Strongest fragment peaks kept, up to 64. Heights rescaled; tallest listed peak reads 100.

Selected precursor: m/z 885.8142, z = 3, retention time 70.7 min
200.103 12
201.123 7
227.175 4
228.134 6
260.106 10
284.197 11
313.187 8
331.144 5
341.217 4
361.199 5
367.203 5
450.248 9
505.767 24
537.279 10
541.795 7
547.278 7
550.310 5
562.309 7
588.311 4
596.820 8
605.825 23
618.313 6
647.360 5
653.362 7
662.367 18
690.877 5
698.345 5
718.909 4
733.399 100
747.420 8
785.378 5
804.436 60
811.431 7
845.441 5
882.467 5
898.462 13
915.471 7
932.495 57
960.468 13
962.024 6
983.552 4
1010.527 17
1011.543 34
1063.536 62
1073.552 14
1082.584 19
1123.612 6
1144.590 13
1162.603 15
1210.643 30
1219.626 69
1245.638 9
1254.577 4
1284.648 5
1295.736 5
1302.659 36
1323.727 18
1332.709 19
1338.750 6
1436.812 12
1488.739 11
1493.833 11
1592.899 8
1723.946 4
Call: SIPSRDELIAQLLGVMQAPVSGFAR
Confidence: possible
Lower-ranked matches: SIPSRDELLAQLLGVMQAPVSGFAR (possible)
Mass alone cannot separate the I and L versions.
Measured neutral mass: 2654.421 Da
Assigned peaks (top candidate):
450.248	y(4)
537.279	y(5)
733.399	y(7)
367.203	y(7)^2
804.436	y(8)
932.495	y(9)
1063.536	y(10)
1162.603	y(11)
1219.626	y(12)
1332.709	y(13)
201.123	b(2)
785.378	b(7)
898.462	b(8)
1011.543	b(9)
1082.584	b(10)
541.795	b(10)^2
1210.643	b(11)
605.825	b(11)^2
1323.727	b(12)
662.367	b(12)^2
1436.812	b(13)
718.909	b(13)^2
1493.833	b(14)
747.420	b(14)^2
1592.899	b(15)
1723.946	b(16)
962.024	b(18)^2
915.471	y(9)-17
1144.590	y(11)-18
596.820	b(11)-18^2
653.362	b(12)-18^2
983.552	a(9)
1295.736	a(12)
200.103	int. AQ
227.175	int. LI
260.106	int. MQ
284.197	int. LLG
313.187	int. IAQ
331.144	int. MQA
698.345	int. PSRDEL

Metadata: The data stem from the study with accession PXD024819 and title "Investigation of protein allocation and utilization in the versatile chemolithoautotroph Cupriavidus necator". Sample source (organism): Cupriavidus necator H16. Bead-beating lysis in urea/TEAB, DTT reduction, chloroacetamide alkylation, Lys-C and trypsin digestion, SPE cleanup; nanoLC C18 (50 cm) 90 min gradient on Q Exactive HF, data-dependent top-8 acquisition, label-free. Sample details: strain: H16 (DSM 428); genome: GCA_000009285.2; material: whole cells; setting: chemostat steady state; medium: minimal medium, ammonium limitation (fructose carbon source); dilution rate: 0.25 per hour. enzyme=trypsin. Run on Q Exactive HF, fragmented with HCD.